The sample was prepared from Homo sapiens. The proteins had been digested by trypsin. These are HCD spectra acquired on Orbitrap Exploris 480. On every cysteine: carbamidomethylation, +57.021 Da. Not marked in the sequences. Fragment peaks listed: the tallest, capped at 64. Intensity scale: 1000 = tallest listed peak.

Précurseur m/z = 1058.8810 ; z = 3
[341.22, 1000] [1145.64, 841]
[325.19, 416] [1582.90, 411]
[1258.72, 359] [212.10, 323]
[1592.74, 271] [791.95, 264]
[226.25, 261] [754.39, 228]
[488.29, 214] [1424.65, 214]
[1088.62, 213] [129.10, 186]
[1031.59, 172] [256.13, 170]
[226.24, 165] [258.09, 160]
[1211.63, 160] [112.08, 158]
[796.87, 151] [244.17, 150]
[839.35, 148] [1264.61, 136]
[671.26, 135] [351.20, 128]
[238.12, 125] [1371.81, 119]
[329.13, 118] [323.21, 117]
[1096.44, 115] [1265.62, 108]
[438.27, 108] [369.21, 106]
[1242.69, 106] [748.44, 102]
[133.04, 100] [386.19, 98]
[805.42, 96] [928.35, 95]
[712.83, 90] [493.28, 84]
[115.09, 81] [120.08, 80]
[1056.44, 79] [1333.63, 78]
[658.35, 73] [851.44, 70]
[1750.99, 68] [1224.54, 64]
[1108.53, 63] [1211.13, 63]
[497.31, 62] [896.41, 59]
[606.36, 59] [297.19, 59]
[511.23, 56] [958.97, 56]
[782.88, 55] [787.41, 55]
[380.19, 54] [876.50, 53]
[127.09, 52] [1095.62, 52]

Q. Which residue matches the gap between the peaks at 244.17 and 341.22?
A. The residue mass of proline (P) is 97.05, which matches the gap of 97.05.

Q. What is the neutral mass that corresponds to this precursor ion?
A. The value is 3173.621 Da, the product of (m/z − 1.00728) and 3.

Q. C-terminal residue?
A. K, that is, lysine.

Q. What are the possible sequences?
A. GPTIKPCPPCK(+27.99)CPAPNLLGGPSVFIFPPK
Estimated confidence: probable

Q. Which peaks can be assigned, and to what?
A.
F immonium	120.08
a2+	127.09
y1-H2O+	129.10
C(cam) immonium	133.04
PN internal	212.10
b3-H2O+	238.12
y2+	244.17
b3+	256.13
PC internal	258.09
y3-H2O+	323.21
PNL internal	325.19
CPA internal	329.13
y3+	341.22
b4-H2O+	351.20
b4+	369.21
PAPN internal	380.19
KPC internal	386.19
PNLL internal	438.27
y4+	488.29
PAPNL internal	493.28
b5+	497.31
PPCK(+27.99) internal	511.23
PAPNLL internal	606.36
PPCK(+27.99)C internal	671.26
b12++	712.83
y6+	748.44
b7+	754.39
y15++	791.95
b14++	796.87
b8+	851.44
b17++	958.97
y9+	1031.59
y10+	1088.62
b10+	1108.53
y11+	1145.64
y22++	1211.13
y22++ isotope	1211.63
y12+	1258.72
y13+	1371.81
b12+	1424.65
y15+	1582.90
b14+	1592.74
y17+	1750.99

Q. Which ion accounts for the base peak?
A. m/z 341.22 is labelled y3+, which refers to the last 3 residues (PPK), charge 1+.

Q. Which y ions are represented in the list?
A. y2, y3, y4, y6, y9, y10, y11, y12, y13, y15, y17 and y22.

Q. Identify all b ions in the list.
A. b3, b4, b5, b7, b8, b10, b12, b14 and b17.